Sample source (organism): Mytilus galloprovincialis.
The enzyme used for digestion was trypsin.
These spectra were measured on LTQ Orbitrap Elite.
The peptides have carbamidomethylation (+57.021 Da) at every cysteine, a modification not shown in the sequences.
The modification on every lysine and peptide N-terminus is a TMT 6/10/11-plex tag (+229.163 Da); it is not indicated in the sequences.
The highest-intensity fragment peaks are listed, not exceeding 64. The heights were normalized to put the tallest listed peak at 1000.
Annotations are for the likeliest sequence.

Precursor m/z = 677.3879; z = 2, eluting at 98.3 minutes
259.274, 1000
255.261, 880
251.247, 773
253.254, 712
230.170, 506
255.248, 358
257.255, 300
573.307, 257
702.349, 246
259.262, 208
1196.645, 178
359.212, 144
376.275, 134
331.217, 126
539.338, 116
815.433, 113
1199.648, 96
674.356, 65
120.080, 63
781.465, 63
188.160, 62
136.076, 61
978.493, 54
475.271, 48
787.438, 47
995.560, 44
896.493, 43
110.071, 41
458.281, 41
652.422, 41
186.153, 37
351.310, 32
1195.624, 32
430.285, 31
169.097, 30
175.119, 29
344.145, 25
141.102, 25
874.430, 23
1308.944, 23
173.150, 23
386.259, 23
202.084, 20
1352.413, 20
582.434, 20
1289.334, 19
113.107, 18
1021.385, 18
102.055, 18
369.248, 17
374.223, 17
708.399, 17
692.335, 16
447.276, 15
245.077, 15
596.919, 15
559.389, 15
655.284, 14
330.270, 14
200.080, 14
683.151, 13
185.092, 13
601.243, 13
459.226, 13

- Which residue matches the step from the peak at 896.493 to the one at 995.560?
  It works out to 99.067, which fits valine (V) (residue mass 99.068).

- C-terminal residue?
  Lysine, K.

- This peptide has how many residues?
  Peptide length = 7 residues.

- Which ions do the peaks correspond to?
  * 102.055 = imm. E
* 136.076 = imm. Y
* 230.170 = whole tag
* 331.217 = a1
* 344.145 = internal VDE
* 359.212 = b1
* 376.275 = y1
* 430.285 = a2
* 458.281 = b2
* 539.338 = y2
* 573.307 = b3
* 652.422 = y3
* 674.356 = a4
* 702.349 = b4
* 781.465 = y4
* 787.438 = a5
* 815.433 = b5
* 896.493 = y5
* 978.493 = b6
* 995.560 = y6

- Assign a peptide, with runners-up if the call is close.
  {"EVDELYK": "99%"}

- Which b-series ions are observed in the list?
  b1, b2, b3, b4, b5 and b6.